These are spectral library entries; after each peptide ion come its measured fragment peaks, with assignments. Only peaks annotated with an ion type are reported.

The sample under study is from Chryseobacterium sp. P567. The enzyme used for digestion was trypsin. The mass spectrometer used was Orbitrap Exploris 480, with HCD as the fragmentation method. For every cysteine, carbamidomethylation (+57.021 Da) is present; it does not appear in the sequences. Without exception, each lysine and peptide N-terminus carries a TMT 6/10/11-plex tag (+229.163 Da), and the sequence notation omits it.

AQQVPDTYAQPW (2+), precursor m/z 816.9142
136.076 20 Imm-Y
205.097 19 y1
213.087 5 int. PD
230.170 21 cleaved tag
296.124 8 int. PDT-H2O
301.207 6 b1
302.150 100 y2
314.134 9 int. PDT
412.197 5 y3-H2O
429.266 10 b2
529.329 8 a3
548.235 3 int. PDTYA
557.324 45 b3
628.398 16 a4
656.393 76 b4
868.470 16 b6
951.509 9 b7-H2O
969.520 15 b7
1104.584 3 a8
1114.574 3 b8-H2O
1132.585 9 b8
1175.623 3 a9
1203.620 11 b9
1303.686 3 a10
1331.678 10 b10
Estimated probability: 99%

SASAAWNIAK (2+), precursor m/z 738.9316
159.091 8 Imm-W
230.170 100 cleaved tag
289.207 10 a1
317.202 33 b1
360.244 13 a2
376.275 79 y1
388.239 29 b2
447.276 8 a3
447.312 65 y2
475.271 36 b3
518.312 17 a4
528.298 6 b4-H2O
546.308 49 b4
560.396 30 y3
589.350 11 a5
617.345 76 b5
657.409 5 y4-NH3
674.439 43 y4
729.926 26 p-H2O 2+
730.421 27 p-NH3 2+
775.428 13 a6
803.423 38 b6
860.517 40 y5
889.472 6 a7
917.466 70 b7
931.554 30 y6
1002.583 19 y7
1030.551 39 b8
1089.624 21 y8
1101.589 25 b9
1160.661 18 y9
Estimated probability: 99%